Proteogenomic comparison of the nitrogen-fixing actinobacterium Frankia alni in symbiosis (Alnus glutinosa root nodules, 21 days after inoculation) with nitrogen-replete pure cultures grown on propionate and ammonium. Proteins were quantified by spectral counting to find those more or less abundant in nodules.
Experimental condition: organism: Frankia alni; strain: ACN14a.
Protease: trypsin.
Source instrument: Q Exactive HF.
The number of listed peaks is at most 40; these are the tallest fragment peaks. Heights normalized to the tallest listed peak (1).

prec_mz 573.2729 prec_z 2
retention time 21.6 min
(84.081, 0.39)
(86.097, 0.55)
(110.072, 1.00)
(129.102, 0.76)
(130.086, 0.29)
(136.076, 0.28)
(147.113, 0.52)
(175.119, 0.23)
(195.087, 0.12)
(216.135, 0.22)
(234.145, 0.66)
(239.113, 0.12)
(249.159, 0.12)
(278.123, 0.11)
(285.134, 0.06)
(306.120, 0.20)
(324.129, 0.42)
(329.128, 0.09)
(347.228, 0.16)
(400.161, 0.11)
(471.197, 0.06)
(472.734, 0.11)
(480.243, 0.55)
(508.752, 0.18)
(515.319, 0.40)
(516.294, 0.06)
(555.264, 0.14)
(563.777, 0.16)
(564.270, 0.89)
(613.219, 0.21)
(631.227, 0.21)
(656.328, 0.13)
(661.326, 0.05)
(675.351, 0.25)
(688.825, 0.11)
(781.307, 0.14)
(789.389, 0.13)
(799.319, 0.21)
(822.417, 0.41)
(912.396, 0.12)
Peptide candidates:
1. EGHFC[+57.0215]PALSK (prob. 0.99)
Elemental formula: C50H76N14O15S
Error: -2.0 ppm
Intensity explained: 85%
Cleavages seen: 8 of 9
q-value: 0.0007
Precursor neutral mass: 1144.531 Da
Assignments:
y1	147.113
y2	234.145
y3	347.228
y5	515.319
y6	675.351
y7	822.417
y8++	480.243
y9++	508.752
b3	324.129
b4	471.197
b5	631.227
b7	799.319
b7++	400.161
b8	912.396
y1-H2O	129.102
y1-NH3	130.086
y2-H2O	216.135
y5-H2O++	249.159
b3-H2O	306.120
b5-H2O	613.219
b7-H2O	781.307
parent-H2O++	564.270
internal GH	195.087
internal HF	285.134
internal C[+57.0215]PA	329.128
K-NH3 immonium	84.081
L/I immonium	86.097
H immonium	110.072